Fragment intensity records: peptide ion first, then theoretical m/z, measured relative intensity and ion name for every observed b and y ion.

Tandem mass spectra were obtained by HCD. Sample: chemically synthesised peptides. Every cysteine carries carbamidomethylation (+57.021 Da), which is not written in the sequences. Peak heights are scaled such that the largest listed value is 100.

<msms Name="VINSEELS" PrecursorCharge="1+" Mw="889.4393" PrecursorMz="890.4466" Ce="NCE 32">
<data>
<pt moz="106.050" intensity="5" ann="y1+"/>
<pt moz="213.160" intensity="100" ann="b2+"/>
<pt moz="219.134" intensity="13" ann="y2+"/>
<pt moz="327.203" intensity="94" ann="b3+"/>
<pt moz="414.235" intensity="31" ann="b4+"/>
<pt moz="543.277" intensity="28" ann="b5+"/>
<pt moz="672.320" intensity="43" ann="b6+"/>
</data>
</msms>

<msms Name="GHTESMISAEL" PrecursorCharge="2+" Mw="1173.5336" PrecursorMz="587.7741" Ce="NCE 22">
<data>
<pt moz="132.102" intensity="41" ann="y1+"/>
<pt moz="195.088" intensity="1" ann="b2+"/>
<pt moz="261.145" intensity="42" ann="y2+"/>
<pt moz="332.182" intensity="18" ann="y3+"/>
<pt moz="378.671" intensity="8" ann="b7++"/>
<pt moz="419.214" intensity="28" ann="y4+"/>
<pt moz="422.187" intensity="18" ann="b8++"/>
<pt moz="425.178" intensity="4" ann="b4+"/>
<pt moz="457.705" intensity="22" ann="b9++"/>
<pt moz="512.210" intensity="3" ann="b5+"/>
<pt moz="522.227" intensity="59" ann="b10++"/>
<pt moz="532.298" intensity="7" ann="y5+"/>
<pt moz="643.250" intensity="29" ann="b6+"/>
<pt moz="663.338" intensity="2" ann="y6+"/>
<pt moz="756.334" intensity="100" ann="b7+"/>
<pt moz="843.367" intensity="45" ann="b8+"/>
<pt moz="914.404" intensity="79" ann="b9+"/>
<pt moz="1043.446" intensity="81" ann="b10+"/>
</data>
</msms>

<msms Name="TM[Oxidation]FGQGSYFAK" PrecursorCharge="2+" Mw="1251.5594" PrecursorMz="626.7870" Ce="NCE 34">
<data>
<pt moz="147.113" intensity="26" ann="y1+"/>
<pt moz="218.150" intensity="30" ann="y2+"/>
<pt moz="249.090" intensity="76" ann="b2+"/>
<pt moz="365.218" intensity="36" ann="y3+"/>
<pt moz="396.159" intensity="8" ann="b3+"/>
<pt moz="453.180" intensity="2" ann="b4+"/>
<pt moz="528.282" intensity="22" ann="y4+"/>
<pt moz="581.239" intensity="2" ann="b5+"/>
<pt moz="615.314" intensity="13" ann="y5+"/>
<pt moz="638.260" intensity="2" ann="b6+"/>
<pt moz="672.335" intensity="46" ann="y6+"/>
<pt moz="800.394" intensity="13" ann="y7+"/>
<pt moz="857.415" intensity="75" ann="y8+"/>
<pt moz="1004.484" intensity="100" ann="y9+"/>
<pt moz="1151.519" intensity="2" ann="y10+"/>
</data>
</msms>

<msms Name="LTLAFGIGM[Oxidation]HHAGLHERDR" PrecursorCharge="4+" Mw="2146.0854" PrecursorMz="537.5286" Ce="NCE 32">
<data>
<pt moz="175.119" intensity="35" ann="y1+"/>
<pt moz="215.139" intensity="62" ann="b2+"/>
<pt moz="223.627" intensity="5" ann="y3++"/>
<pt moz="328.223" intensity="2" ann="b3+"/>
<pt moz="399.260" intensity="5" ann="b4+"/>
<pt moz="409.875" intensity="6" ann="y10+++"/>
<pt moz="413.220" intensity="1" ann="y6++"/>
<pt moz="441.731" intensity="6" ann="y7++"/>
<pt moz="446.247" intensity="2" ann="y3+"/>
<pt moz="458.886" intensity="2" ann="y11+++"/>
<pt moz="477.249" intensity="12" ann="y8++"/>
<pt moz="477.893" intensity="21" ann="y12+++"/>
<pt moz="515.588" intensity="17" ann="y13+++"/>
<pt moz="534.595" intensity="57" ann="y14+++"/>
<pt moz="545.779" intensity="24" ann="y9++"/>
<pt moz="575.290" intensity="4" ann="y4+"/>
<pt moz="583.618" intensity="100" ann="y15+++"/>
<pt moz="607.297" intensity="50" ann="y16+++"/>
<pt moz="614.308" intensity="31" ann="y10++"/>
<pt moz="644.992" intensity="13" ann="y17+++"/>
<pt moz="687.826" intensity="7" ann="y11++"/>
<pt moz="716.337" intensity="57" ann="y12++"/>
<pt moz="772.879" intensity="12" ann="y13++"/>
<pt moz="801.389" intensity="57" ann="y14++"/>
<pt moz="874.924" intensity="35" ann="y15++"/>
<pt moz="910.442" intensity="24" ann="y16++"/>
</data>
</msms>